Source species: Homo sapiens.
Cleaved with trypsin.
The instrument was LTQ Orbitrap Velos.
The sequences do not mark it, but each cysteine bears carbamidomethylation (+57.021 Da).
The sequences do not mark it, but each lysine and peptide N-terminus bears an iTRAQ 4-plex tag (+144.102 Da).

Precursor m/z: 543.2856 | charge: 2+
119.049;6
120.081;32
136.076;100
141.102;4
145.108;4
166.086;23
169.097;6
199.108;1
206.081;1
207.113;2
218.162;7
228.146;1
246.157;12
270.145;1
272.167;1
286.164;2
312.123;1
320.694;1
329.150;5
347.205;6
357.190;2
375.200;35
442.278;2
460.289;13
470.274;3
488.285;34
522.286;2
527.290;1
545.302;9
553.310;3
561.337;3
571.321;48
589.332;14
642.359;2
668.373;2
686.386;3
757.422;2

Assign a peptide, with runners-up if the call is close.
* TELTPAYF	high

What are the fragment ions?
  120.081 Imm-F
  136.076 Imm-Y
  141.102 int PA-CO
  145.108 whole tag
  166.086 y1
  169.097 int PA
  199.108 int TP
  218.162 a1
  246.157 b1
  270.145 int TPA
  329.150 y2
  347.205 a2
  357.190 b2-H2O
  375.200 b2
  460.289 a3
  470.274 b3-H2O
  488.285 b3
  561.337 a4
  571.321 b4-H2O
  589.332 b4
  668.373 b5-H2O
  686.386 b5
  757.422 b6

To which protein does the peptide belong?
Dihydropteridine reductase (QDPR, P09417), residues 237 to 244.

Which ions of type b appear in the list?
b1, b2, b3, b4, b5 and b6.